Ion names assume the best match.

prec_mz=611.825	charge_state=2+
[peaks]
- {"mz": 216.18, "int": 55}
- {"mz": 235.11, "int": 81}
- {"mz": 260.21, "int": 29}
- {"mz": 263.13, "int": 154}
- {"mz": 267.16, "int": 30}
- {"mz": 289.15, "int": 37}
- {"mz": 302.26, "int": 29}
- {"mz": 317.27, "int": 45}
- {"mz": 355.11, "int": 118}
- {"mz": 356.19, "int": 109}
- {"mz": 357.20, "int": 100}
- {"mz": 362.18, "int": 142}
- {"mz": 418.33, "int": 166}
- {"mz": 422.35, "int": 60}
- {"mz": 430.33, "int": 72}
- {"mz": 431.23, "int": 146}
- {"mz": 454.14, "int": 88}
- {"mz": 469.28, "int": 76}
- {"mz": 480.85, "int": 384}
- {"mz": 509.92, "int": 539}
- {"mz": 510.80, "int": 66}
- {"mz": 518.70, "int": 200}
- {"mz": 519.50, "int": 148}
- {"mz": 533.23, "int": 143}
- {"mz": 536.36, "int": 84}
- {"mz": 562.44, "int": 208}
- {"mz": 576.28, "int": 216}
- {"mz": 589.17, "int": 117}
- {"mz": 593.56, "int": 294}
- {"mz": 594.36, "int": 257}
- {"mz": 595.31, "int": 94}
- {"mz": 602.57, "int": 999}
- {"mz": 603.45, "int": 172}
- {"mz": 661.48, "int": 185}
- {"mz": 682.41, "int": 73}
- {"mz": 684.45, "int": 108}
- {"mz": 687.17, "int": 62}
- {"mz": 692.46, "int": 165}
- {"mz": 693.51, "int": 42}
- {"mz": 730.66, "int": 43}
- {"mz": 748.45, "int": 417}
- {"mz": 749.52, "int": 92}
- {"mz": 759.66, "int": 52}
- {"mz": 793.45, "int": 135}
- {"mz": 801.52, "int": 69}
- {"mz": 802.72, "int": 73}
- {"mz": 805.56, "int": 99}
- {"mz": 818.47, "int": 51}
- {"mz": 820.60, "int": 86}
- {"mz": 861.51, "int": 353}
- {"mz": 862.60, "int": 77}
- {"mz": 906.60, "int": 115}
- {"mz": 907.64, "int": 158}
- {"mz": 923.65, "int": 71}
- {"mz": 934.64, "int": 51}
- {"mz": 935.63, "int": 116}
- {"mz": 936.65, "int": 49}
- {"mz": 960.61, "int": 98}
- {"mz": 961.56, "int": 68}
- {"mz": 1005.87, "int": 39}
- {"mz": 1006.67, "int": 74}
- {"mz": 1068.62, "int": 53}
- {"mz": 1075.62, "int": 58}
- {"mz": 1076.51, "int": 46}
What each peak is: 602.57 (precursor-H2O++) | 748.45 (y7) | 480.85 (y9++) | 861.51 (y8) | 562.44 (b5) | 661.48 (y6) | 418.33 (y4) | 263.13 (b2) | 431.23 (y8++) | 533.23 (y5) | 362.18 (b3) | 906.60 (a8) | 805.56 (b7) | 960.61 (y9) | 749.52 (y7 13C) | 235.11 (a2) | 862.60 (y8 13C) | 961.56 (y9 13C) | 934.64 (b8) | 289.15 (y3) | 267.16 (y5++)
Match: VYVLSKDEGGR
Chance of being right: 0.99
Mods: none
Calculated monoisotopic mass: 1221.6354 Da
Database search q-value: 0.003
Protein's organism: Staphylococcus aureus
Measured neutral mass: 1221.635 Da
Specificity: one end was not made by the enzyme

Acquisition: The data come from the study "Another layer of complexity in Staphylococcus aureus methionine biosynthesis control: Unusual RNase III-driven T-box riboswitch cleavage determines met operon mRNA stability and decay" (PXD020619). Material from Staphylococcus aureus subsp. aureus str. Newman was analysed. Sample conditions: strain: Newman; material: cells; medium: chemically defined medium without methionine; treatment: methionine addition after methionine deprivation; dose: 10 mM methionine. Digestion protease: trypsin. Fragment tolerance: 0.5 m/z.